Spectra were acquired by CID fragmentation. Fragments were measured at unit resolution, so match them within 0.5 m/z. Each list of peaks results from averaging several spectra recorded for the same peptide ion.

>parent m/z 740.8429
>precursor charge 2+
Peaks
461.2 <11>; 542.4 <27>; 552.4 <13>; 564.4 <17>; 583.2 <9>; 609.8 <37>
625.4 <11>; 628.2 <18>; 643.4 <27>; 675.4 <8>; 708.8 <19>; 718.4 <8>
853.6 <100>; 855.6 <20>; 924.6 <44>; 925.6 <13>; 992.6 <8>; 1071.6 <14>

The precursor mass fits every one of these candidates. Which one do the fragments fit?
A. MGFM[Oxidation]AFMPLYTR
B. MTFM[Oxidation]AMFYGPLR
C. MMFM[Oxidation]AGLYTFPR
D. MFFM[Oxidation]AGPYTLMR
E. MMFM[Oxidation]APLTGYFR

E: MMFM[Oxidation]APLTGYFR. Count of matched b and y ions: 2 for A, 1 for B, 6 for C, 1 for D and 8 for E.

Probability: 0.98
Annotation: {"y4": 542.4, "y10^2+": 609.8, "y5-H2O": 625.4, "b5": 628.2, "y5": 643.4, "y11^2+": 675.4, "y7": 853.6, "y8": 924.6, "y8 isotope": 925.6, "y9": 1071.6}